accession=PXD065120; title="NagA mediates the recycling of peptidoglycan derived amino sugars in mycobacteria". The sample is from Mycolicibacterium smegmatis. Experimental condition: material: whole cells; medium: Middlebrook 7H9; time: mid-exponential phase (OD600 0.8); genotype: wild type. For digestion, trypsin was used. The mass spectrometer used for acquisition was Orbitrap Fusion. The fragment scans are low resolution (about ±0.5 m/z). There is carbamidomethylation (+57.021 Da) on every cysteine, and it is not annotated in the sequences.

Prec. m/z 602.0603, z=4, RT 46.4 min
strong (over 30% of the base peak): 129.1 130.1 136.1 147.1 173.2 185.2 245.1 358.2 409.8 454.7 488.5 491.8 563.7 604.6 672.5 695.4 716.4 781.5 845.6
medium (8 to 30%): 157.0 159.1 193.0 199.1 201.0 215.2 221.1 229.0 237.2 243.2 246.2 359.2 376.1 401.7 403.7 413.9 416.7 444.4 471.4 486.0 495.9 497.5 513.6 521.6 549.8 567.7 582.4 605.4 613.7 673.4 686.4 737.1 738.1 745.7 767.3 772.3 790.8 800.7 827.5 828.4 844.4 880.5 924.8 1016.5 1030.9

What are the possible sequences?
1) AEKDLDKSTHTYTAQIDELVK	very strong

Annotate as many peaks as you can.
129.1 is y1-H2O | 136.1 is immonium Y | 716.4 is y6 | 563.7 is b10++ | 845.6 is b15++ | 147.1 is y1 | 672.5 is b6 | 173.2 is a2 | 409.8 is b11+++ | 488.5 is y4 | 695.4 is b12++ | 781.5 is b14++ | 471.4 is y4-NH3 | 686.4 is b12-H2O++ | 444.4 is b4 or b8++ | 201.0 is b2 | 613.7 is b11++ | 1016.5 is y9 | 673.4 is b6 iso1 | 844.4 is y7 | 521.6 is b14+++ | 737.1 is b13-H2O++ | 376.1 is b10+++ | 827.5 is y7-NH3

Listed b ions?
b2, b6, b10, b11, b12, b14 and b15.

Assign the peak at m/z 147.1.
What appears at m/z 147.1 is y1, namely the last residue (K), charge 1+.